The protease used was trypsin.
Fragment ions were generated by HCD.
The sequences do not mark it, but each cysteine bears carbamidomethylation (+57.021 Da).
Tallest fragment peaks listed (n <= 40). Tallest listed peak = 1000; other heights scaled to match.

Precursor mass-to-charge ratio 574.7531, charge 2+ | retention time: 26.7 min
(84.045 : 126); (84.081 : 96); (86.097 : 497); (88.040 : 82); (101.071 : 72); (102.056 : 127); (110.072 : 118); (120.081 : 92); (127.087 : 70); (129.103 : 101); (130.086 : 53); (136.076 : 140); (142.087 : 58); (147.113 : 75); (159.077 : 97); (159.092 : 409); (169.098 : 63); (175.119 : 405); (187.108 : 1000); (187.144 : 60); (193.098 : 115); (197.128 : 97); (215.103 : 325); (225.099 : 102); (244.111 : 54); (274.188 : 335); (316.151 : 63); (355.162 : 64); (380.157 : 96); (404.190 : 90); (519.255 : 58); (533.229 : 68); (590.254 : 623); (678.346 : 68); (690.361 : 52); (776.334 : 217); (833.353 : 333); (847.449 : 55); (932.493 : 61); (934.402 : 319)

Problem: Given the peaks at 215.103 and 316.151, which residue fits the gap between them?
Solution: The gap is 101.048, which matches threonine (T), residue mass 101.048.

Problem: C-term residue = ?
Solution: Arginine, written R.

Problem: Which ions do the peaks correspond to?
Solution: {"a2+": 187.108, "y5+": 590.254, "W immonium": 159.092, "y1+": 175.119, "y7+": 833.353, "b2+": 215.103, "y8+": 934.402, "y6+": 776.334, "E immonium": 102.056, "E-H2O immonium": 84.045, "int(TG)": 159.077, "y6-NH3++": 380.157, "y3+": 404.190, "a1+": 88.040, "y4+": 533.229, "b4-H2O+": 355.162, "b3+": 316.151, "int(GW)": 244.111}

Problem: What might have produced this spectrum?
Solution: DVTGWGENDR, 99%

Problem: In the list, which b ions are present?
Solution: b2 and b3.

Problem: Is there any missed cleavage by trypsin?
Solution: It has none.